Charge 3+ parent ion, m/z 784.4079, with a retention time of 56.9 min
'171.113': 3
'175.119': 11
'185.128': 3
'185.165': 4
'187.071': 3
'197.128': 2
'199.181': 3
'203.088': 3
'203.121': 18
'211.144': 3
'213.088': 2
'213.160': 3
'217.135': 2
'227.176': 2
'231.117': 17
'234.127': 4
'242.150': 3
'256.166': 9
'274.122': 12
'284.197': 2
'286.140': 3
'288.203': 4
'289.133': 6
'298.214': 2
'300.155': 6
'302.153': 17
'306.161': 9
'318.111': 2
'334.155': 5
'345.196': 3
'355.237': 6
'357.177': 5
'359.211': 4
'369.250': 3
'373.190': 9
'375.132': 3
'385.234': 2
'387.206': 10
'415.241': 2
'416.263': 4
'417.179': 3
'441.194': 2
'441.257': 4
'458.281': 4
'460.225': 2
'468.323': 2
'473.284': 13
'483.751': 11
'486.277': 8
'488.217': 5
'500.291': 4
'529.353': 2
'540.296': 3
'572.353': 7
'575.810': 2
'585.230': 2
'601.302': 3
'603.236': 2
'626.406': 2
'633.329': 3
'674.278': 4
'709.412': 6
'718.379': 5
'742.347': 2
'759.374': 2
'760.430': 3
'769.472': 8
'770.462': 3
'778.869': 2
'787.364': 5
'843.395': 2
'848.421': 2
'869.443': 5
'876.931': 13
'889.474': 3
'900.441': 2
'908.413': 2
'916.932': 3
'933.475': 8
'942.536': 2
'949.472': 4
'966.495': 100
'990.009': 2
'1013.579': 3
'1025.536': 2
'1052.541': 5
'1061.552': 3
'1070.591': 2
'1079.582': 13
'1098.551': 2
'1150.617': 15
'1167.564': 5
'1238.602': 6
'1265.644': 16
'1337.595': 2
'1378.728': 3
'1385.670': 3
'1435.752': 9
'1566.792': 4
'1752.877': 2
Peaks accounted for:
175.12 y1 +R
288.20 y2 +L
416.26 y3 +Q
473.28 y4 +G
572.35 y5 +V
709.41 y6 +H
869.44 y7 +C(+57.02)
966.50 y8 +P
483.75 y8++
1079.58 y9 +L
540.30 y9++
1150.62 y10 +A
575.81 y10++
1265.64 y11 +D
633.33 y11++
1378.73 y12 +L
1435.75 y13 +G
718.38 y13++
1566.79 y14 +M
848.42 y15++ +E
876.93 y16++ +G
933.48 y17++ +L
990.01 y18++ +L
1025.54 y19++ +A
231.12 b2 +VM
302.15 b3 +A
373.19 b4 +A
486.28 b5 +L
949.47 y8-NH3
1052.54 y20-NH3++
203.12 a2
345.20 a4
458.28 a5
171.11 internal LG
185.13 internal AL
187.07 internal GE
199.18 internal LL-CO
211.14 internal LP
227.18 internal LL
242.15 internal QL
256.17 internal AAL
274.12 internal MAA
284.20 internal LLG
286.14 internal GLD
298.21 internal ALL
300.16 internal LGE
318.11 internal GEM
355.24 internal ALLG
357.18 internal GLDA
369.25 internal AALL
375.13 internal GEMG
387.21 internal MAAL
417.18 internal MGLD
Best candidate: VMAALLGEMGLDALPC(+57.02)HVGQLR (confidence 0.99)
Chemical formula: C101H171N29O29S3
Theoretical neutral mass: 2350.1960 Da
Intensity explained: 74%
Bonds covered: 20 of 21
From protein: Glutathionylspermidine synthase pre-ATP-grasp-like domain-containing protein (FRAAL4656, Q0RGT8)
Protein's organism: Frankia alni
Precursor neutral mass: 2350.202 Da
Residues the ladder does not order: V1-M2
Probably mixed in: WFWFEGNFADYETNKIER (3+), giving b2 334.16, y6 760.43, y7 889.47, y9 1167.56, y10 1238.60, y11 1385.67

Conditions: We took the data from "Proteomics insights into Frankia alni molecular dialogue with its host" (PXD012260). Source organism: Frankia alni ACN14a. Sample conditions: strain: ACN14a. Enzyme used for proteolysis: trypsin. MS instrument: Q Exactive.